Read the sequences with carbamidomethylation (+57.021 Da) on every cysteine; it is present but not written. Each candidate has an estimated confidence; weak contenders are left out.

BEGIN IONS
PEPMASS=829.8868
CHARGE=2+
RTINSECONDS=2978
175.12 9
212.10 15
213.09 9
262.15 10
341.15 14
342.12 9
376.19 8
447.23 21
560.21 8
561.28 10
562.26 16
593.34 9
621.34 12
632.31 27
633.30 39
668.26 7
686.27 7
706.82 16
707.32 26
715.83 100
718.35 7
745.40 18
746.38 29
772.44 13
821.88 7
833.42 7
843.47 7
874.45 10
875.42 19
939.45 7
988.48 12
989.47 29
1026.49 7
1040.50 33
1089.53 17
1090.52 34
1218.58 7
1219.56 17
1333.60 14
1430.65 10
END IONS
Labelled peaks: 715.83 -> y13++, 633.30 -> y6+, 1090.52 -> y10+, 989.47 -> y9+, 746.38 -> y7+, 707.32 -> y13-NH3++, 447.23 -> y4+, 875.42 -> y8+, 1219.56 -> y11+, 562.26 -> y5+, 706.82 -> y13-H2O++, 212.10 -> internal PN, 341.15 -> internal PNE, 1333.60 -> y12+, 1430.65 -> y13+, 262.15 -> y2+, 213.09 -> internal DP, 175.12 -> y1+, 376.19 -> y3+, 1026.49 -> b9+
Leading candidate: LDPNETNEIAN[Deamidated]ANSR (uncertain, 60%); alternatively LDPNETN[Deamidated]EIANANSR (outside chance, 20%); alternatively LDPN[Deamidated]ETNEIANANSR (outside chance, 20%)
Too few site-determining ions to place the modification firmly.
Source protein: Large ribosomal subunit protein eL19 (RPL19, P84098)
Taxon: Homo sapiens
Measured neutral mass: 1657.759 Da

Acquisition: The sample material stems from Homo sapiens. Fragmented using HCD.